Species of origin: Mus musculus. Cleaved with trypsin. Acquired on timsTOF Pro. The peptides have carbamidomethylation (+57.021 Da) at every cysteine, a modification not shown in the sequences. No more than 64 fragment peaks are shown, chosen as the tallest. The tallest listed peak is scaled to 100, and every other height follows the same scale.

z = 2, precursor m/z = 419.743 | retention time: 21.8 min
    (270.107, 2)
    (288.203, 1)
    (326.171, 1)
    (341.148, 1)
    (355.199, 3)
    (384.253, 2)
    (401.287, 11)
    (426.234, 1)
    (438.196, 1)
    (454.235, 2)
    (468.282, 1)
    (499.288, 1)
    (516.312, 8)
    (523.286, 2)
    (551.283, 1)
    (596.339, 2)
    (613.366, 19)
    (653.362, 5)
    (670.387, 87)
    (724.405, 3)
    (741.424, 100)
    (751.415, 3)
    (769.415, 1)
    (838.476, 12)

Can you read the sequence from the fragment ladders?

Neutral precursor mass: 837.471 Da, from m/z 419.743 at charge 2+.

For the y series, read from the C-terminus and start from water plus a proton (19.018):
y2 288.203: +269.185 = a mass that would fit L/I + R
y3 401.287: +113.084 = L/I
y4 516.312: +115.025 = D
y5 613.366: +97.054 = P
y6 670.387: +57.021 = G
y7 741.424: +71.037 = A
From the final y ion to the whole peptide (MH+): 97.05 = P

In the b series, reading runs from the N-terminus and begins at a proton (1.007):
b ion 438.196: +437.189 = a gap of unknown composition
b ion 551.283: +113.087 = L/I
Interval from the last b ion to the full peptide (MH+ less H2O): 269.19 = a mass that would fit L/I + R

From these steps alone: PAGPDL<gap 269.185>. L = Leu or Ile.

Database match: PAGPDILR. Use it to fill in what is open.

Gap 269.185 -> LR (269.185)
Peptide mass: 837.471 Da (calculated).

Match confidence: 99%
Marked peaks: int(GPD) (270.107) | y2+ (288.203) | int(PDI) (326.171) | int(AGPD) (341.148) | y3+ (401.287) | b5+ (438.196) | y4-NH3+ (499.288) | y4+ (516.312) | a6+ (523.286) | b6+ (551.283) | y5-NH3+ (596.339) | y5+ (613.366) | y6-NH3+ (653.362) | y6+ (670.387) | y7-NH3+ (724.405) | y7+ (741.424) | precursor+ (838.476)